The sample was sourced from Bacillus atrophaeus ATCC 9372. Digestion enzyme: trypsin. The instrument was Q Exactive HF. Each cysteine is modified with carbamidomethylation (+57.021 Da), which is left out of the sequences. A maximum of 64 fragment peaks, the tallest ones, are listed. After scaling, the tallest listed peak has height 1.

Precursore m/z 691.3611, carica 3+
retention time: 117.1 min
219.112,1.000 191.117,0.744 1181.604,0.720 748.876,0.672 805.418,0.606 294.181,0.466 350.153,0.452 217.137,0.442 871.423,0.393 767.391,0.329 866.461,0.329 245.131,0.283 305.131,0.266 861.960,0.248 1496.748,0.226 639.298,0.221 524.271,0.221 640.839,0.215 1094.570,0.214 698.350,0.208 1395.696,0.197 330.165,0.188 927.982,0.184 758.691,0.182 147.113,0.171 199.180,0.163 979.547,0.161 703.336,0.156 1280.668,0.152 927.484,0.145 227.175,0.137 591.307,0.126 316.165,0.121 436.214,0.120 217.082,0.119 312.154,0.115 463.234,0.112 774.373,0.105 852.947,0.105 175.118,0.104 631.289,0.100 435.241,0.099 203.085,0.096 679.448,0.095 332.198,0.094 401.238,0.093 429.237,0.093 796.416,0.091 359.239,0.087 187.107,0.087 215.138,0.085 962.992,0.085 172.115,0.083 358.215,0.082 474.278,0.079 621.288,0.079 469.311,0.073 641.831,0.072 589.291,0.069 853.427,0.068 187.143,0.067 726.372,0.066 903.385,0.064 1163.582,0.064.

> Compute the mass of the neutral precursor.
Evaluating 3 × (m/z − 1.00728) gives 2071.061 Da.

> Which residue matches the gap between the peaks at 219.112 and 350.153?
The peaks are 131.041 apart, matching methionine (M) with residue mass 131.040.

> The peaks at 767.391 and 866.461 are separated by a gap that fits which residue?
Gap: 99.070 | Match: valine (V) | Residue mass: 99.068

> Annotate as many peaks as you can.
y1 +K = 147.113 | y2 +F = 294.181 | y4 +TE = 524.271 | y5 +D = 639.298 | y6 +K = 767.391 | y7 +V = 866.461 | y8 +I = 979.547 | y9 +D = 1094.570 | y10 +S = 1181.604 | y10^2+ = 591.307 | y11 +V = 1280.668 | y11^2+ = 640.839 | y12 +D = 1395.696 | y12^2+ = 698.350 | y13 +T = 1496.748 | y13^2+ = 748.876 | y14^2+ +L = 805.418 | y15^2+ +L = 861.960 | y16^2+ +M = 927.484 | y17^2+ +A = 962.992 | b2 +FA = 219.112 | b3 +M = 350.153 | b4 +L = 463.234 | y5-H2O = 621.288 | y10-H2O = 1163.582 | y14-H2O^2+ = 796.416 | y15-H2O^2+ = 852.947 | a2 = 191.117 | a4 = 435.241 | internal-VS = 187.107 | internal-LT-CO = 187.143 | internal-LL-CO = 199.180 | internal-AM = 203.085 | internal-LT = 215.138 | internal-TD = 217.082 | internal-ML-CO = 217.137 | internal-LL = 227.175 | internal-ML = 245.131 | internal-LTD-H2O = 312.154 | internal-LTD = 330.165 | internal-MLL = 358.215 | internal-LTDV = 429.237 | y16^2+ isotope = 927.982

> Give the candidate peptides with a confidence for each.
FAMLLTDVSDIVKDTEFK
Reliability: 0.99
Competing matches: n/a

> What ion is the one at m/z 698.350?
The ion observed at m/z 698.350 is y12^2+. It represents the last 12 residues (DVSDIVKDTEFK), charge 2+.

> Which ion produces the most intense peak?
m/z 219.112 is due to b2, that is, the first 2 residues (FA), charge 1+.

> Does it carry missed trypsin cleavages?
Yes: after K13 (1 in all).